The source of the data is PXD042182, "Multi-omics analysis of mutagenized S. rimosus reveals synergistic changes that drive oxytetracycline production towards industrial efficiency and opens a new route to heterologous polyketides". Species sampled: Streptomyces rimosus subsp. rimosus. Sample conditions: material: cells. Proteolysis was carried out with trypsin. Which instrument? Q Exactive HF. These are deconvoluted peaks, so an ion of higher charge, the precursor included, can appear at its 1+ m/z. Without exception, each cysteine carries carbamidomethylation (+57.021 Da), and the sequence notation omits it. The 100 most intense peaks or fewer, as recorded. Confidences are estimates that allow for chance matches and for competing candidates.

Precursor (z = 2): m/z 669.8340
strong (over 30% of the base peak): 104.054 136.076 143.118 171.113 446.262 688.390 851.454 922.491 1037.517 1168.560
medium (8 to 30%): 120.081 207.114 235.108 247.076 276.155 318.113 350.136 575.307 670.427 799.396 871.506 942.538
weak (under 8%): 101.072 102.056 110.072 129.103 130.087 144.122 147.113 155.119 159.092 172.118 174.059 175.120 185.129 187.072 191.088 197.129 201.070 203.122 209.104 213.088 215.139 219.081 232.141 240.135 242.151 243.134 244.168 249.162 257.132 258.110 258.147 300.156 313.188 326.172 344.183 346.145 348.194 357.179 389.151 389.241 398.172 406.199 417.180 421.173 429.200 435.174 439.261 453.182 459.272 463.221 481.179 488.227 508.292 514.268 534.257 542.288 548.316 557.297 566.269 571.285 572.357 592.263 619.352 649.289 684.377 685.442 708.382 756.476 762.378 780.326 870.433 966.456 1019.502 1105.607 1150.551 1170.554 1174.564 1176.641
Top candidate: AVMDAYLEGLEK
Certainty: confident, 99%
Molecular formula: C59H95N13O20S; Calculated monoisotopic mass: 1337.6537 Da; Share of listed intensity explained: 75%; Backbone bonds with an ion: 10 of 11; Protein match: Transaldolase (tal2, A0ABY3ZE15); Species: Streptomyces rimosus; Measured neutral mass: 1337.653 Da; Residues the ladder does not order: A1-V2
Peak annotations:
102.06  immonium E
104.05  immonium M
129.10  y1-H2O
130.09  y1-NH3
136.08  immonium Y
143.12  a2
144.12  a2 iso1
147.11  y1
171.11  b2
172.12  b2 iso1
187.07  internal DA
207.11  internal AY-CO
215.14  internal LE-CO
219.08  internal MD-CO
235.11  internal AY
243.13  internal LE
247.08  internal MD
258.15  y2-H2O
276.16  y2
300.16  internal LEG
318.11  internal MDA
346.15  internal VMD
348.19  internal AYL
350.14  internal DAY
389.24  y3
406.20  internal YLE
417.18  b4
429.20  internal EGLE
446.26  y4
463.22  internal DAYL
481.18  internal MDAY
557.30  y5-H2O
575.31  y5
688.39  y6
851.45  y7
922.49  y8
1019.50  y9-H2O
1037.52  y9
1150.55  y10-H2O
1168.56  y10